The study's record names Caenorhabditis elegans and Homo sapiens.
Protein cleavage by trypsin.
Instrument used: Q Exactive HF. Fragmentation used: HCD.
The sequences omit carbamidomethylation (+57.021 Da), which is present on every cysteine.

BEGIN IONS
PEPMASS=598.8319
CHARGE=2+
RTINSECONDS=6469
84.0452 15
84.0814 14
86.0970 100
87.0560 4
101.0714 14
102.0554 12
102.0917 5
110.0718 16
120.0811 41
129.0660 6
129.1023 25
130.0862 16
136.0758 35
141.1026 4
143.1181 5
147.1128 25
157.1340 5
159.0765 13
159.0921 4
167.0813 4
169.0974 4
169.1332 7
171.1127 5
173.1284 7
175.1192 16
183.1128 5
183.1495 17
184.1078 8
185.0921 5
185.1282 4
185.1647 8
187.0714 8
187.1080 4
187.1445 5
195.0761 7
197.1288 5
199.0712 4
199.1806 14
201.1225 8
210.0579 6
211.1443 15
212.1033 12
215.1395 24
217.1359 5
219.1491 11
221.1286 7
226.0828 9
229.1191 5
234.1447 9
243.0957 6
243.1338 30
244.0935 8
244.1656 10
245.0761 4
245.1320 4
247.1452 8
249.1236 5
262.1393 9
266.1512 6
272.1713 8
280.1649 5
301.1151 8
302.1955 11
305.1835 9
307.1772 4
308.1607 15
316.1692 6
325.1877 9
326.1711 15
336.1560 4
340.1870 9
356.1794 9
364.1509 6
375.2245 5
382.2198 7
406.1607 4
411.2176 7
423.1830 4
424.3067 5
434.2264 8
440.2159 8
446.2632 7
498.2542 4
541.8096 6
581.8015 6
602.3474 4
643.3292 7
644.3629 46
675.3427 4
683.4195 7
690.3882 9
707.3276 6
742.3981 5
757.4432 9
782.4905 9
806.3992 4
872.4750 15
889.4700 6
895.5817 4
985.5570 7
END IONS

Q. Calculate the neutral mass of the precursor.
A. 1195.649 Da, i.e. (m/z − 1.00728) × 2.

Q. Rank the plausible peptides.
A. NPLDIPLEASK
Posterior probability: 0.99
Lower-ranked matches: none in contention

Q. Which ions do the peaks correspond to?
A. {"imm E-H2O": 84.05, "imm K-NH3": 84.08, "imm L/I": 86.10, "a1": 87.06, "imm E": 102.06, "y1-H2O": 129.10, "y1-NH3": 130.09, "y1": 147.11, "a2": 184.11, "b2-NH3": 195.08, "b2": 212.10, "y2": 234.14, "y3": 305.18, "b3-H2O": 307.18, "b3-NH3": 308.16, "b3": 325.19, "internal-PLD": 326.17, "internal-PLE": 340.19, "b4-NH3": 423.18, "y4": 434.23, "b4": 440.22, "internal-PLEAS": 498.25, "y10(2+)": 541.81, "y6": 644.36, "y7": 757.44, "y8": 872.48, "y9": 985.56}

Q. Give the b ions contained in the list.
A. b2, b3 and b4.

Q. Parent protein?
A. Nuclear pore complex protein 5 (npp-5, Q19131, Caenorhabditis elegans), residues 255 to 265.

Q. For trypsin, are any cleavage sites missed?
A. No site was missed.

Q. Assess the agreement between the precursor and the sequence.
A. Error +3.7 ppm vs. calculated m/z 598.8297.